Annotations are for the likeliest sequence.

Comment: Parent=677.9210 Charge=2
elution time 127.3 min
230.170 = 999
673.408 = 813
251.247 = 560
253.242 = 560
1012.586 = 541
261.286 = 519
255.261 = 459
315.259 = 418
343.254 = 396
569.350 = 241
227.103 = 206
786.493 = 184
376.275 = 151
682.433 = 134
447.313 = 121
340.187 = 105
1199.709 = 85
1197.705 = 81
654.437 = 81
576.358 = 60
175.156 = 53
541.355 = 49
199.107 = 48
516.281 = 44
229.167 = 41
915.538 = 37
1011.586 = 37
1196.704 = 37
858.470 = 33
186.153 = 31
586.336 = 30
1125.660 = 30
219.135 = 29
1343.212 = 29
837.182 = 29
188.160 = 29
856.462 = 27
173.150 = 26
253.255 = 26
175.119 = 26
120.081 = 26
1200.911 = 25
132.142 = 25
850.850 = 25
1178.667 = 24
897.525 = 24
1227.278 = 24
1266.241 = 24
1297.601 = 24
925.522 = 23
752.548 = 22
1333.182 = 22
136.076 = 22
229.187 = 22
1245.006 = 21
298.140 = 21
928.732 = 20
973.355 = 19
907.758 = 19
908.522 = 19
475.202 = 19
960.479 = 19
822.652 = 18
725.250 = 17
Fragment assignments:
376.275	y1 +K[+229.1629]
447.313	y2 +A
576.358	y3 +E
673.408	y4 +P
786.493	y5 +L
915.538	y6 +E
1012.586	y7 +P
343.254	b1 +[+229.1629]-L
569.350	b3 +PE
682.433	b4 +L
908.522	b6 +PE
897.525	y6-18
315.259	a1
541.355	a3
654.437	a4
199.107	int. PE-28
227.103	int. PE
298.140	int. PEA
340.187	int. PEL
230.170	intact tag
First choice: [+229.1629]-LPELPEAK[+229.1629]
Match probability: 0.99
PTMs: a TMT 6/10/11-plex tag on the N-terminus and a TMT 6/10/11-plex tag on K8; Monoisotopic mass: 1353.8273 Da; Precursor error: +0.1 ppm; Intensity explained: 59%; Backbone bonds with an ion: 7 of 7; Precursor neutral mass: 1353.827 Da; Stretches of unproven order: none

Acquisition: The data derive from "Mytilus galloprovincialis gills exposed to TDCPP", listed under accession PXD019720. The sample is from Mytilus galloprovincialis. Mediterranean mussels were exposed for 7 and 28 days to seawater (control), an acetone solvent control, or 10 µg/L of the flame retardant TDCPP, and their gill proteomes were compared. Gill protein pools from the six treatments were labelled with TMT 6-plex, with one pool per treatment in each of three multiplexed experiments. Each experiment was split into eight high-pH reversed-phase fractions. Conditions of this sample: run type: fraction series; material: gills; mixed conditions: control, solvent control (acetone) and TDCPP 10 µg/L at 7 and 28 days; extract: high pH reversed-phase peptide fraction; fraction: fraction 5. enzyme=trypsin. Note that the instrument was LTQ Orbitrap Elite.